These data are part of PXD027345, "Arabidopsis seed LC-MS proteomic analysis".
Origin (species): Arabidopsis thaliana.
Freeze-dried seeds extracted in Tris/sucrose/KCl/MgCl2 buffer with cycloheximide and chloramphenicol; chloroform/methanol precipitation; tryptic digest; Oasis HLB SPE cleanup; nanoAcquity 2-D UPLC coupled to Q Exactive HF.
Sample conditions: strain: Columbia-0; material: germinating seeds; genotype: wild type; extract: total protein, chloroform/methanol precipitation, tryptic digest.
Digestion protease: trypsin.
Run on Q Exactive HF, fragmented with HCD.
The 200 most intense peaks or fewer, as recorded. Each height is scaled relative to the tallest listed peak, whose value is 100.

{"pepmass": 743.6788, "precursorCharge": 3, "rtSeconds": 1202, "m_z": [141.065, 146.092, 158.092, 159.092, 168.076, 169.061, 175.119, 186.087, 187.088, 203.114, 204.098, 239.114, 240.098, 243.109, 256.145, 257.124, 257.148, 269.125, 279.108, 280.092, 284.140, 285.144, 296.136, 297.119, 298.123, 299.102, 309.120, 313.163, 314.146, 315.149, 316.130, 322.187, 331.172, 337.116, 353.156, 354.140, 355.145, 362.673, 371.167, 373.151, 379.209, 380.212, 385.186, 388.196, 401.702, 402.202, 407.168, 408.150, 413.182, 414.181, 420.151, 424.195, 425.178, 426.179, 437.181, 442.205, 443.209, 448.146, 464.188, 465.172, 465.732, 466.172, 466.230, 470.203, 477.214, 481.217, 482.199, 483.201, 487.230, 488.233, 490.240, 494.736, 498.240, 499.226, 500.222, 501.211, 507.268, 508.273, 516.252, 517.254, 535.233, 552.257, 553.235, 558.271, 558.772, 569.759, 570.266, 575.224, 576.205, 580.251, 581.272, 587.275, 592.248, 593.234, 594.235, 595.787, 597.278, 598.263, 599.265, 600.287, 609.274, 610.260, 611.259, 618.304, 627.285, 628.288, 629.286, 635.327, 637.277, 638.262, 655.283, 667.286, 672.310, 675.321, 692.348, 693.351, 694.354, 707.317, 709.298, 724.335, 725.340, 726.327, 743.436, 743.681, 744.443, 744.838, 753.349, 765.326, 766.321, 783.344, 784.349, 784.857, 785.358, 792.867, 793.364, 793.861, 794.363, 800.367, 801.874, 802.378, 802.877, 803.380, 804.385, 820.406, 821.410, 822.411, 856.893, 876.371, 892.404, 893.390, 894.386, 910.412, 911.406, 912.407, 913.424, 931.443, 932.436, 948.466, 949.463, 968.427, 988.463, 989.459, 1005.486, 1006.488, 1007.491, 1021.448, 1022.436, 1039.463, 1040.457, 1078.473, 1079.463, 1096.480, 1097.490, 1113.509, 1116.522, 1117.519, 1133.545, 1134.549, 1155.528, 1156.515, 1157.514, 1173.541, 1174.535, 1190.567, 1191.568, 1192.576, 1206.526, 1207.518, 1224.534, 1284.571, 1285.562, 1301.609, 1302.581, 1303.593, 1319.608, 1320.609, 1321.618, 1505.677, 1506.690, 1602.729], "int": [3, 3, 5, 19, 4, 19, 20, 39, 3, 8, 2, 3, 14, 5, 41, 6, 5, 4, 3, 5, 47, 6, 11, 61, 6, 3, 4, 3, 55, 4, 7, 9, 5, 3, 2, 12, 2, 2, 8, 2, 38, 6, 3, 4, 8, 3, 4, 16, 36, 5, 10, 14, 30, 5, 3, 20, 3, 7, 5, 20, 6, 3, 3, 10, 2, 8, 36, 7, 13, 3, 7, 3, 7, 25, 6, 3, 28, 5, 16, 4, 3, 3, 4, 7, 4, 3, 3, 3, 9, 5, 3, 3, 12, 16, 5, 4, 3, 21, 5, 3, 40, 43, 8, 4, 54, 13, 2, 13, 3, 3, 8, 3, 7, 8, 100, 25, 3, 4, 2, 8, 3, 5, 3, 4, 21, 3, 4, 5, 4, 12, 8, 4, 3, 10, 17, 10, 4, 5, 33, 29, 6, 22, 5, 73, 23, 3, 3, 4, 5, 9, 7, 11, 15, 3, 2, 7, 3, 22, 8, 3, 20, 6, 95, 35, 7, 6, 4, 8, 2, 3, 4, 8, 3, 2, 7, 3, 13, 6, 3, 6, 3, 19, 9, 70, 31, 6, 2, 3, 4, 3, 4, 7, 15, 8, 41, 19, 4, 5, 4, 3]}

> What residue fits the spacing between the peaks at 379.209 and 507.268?
gap=128.059; residue=glutamine (Q); residue mass=128.059

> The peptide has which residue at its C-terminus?
Arginine, written R.

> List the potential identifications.
QGQQGQPWEGQGQQGQQGFR
Est. probability: 99%

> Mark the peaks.
y1 = 175.119, y2 = 322.187, y3 = 379.209, y4 = 507.268, y5 = 635.327, y6 = 692.348, y7 = 820.406, y8 = 948.466, y9 = 1005.486, y10 = 1133.545, y11 = 1190.567, y11(2+) = 595.787, y12 = 1319.608, y13 = 1505.677, y13(2+) = 753.349, y14 = 1602.729, y14(2+) = 801.874, b2 = 186.087, b3 = 314.146, b4 = 442.205, b5 = 499.226, b6 = 627.285, b7 = 724.335, b8 = 910.412, b9 = 1039.463, b10 = 1096.480, b11 = 1224.534, y4-NH3 = 490.240, y5-NH3 = 618.304, y6-NH3 = 675.321, y8-NH3 = 931.443, y9-NH3 = 988.463, y9-NH3(2+) = 494.736, y10-NH3 = 1116.522, y11-NH3 = 1173.541, y11-NH3(2+) = 587.275, y12-H2O = 1301.609, y12-NH3 = 1302.581, y14-H2O(2+) = 792.867, y14-NH3(2+) = 793.364, y15-H2O(2+) = 856.893, b2-H2O = 168.076, b2-NH3 = 169.061, b3-H2O = 296.136, b3-NH3 = 297.119, b4-H2O = 424.195, b4-NH3 = 425.178, b5-H2O = 481.217, b5-NH3 = 482.199, b6-H2O = 609.274, b6-NH3 = 610.260, b7-NH3 = 707.317, b8-H2O = 892.404, b8-NH3 = 893.390, b9-H2O = 1021.448, b9-NH3 = 1022.436, b10-H2O = 1078.473, b10-NH3 = 1079.463, b11-H2O = 1206.526, b11-NH3 = 1207.518, a2 = 158.092, precursor(3+) = 743.681, int GQG = 243.109, int PW-CO = 256.145, int QQ = 257.124, int PW = 284.140, int WE = 316.130, int GQQG = 371.167, int WEG = 373.151, int PWE = 413.182, int PWEG = 470.203, int WEGQ = 501.211, int PWEGQ = 598.263, int PWEGQG = 655.283, imm(W) = 159.092, b2 isotope = 187.088, int PW-CO isotope = 257.148, int PW isotope = 285.144, b3-NH3 isotope = 298.123, b3 isotope = 315.149, y3 isotope = 380.212, int PWE isotope = 414.181, b4-NH3 isotope = 426.179, b4 isotope = 443.209, b5-NH3 isotope = 483.201, y4 isotope = 508.273, int PWEGQ isotope = 599.265, b6-NH3 isotope = 611.259, b6 isotope = 628.288, b6 2nd isotope = 629.286, y6 isotope = 693.351, y6 2nd isotope = 694.354, b7 isotope = 725.340, y14-NH3(2+) isotope = 793.861, y14-NH3(2+) 2nd isotope = 794.363, y14(2+) isotope = 802.378, y14(2+) 2nd isotope = 802.877, y7 isotope = 821.410, y7 2nd isotope = 822.411, b8-NH3 isotope = 894.386, y8 isotope = 949.463, y9-NH3 isotope = 989.459, y9 isotope = 1006.488, y9 2nd isotope = 1007.491, b10 isotope = 1097.490, y10-NH3 isotope = 1117.519, y10 isotope = 1134.549, y11-NH3 isotope = 1174.535, y11 isotope = 1191.568, y11 2nd isotope = 1192.576, y12-NH3 isotope = 1303.593, y12 isotope = 1320.609, y12 2nd isotope = 1321.618, y13 isotope = 1506.690

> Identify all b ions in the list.
b2, b3, b4, b5, b6, b7, b8, b9, b10 and b11.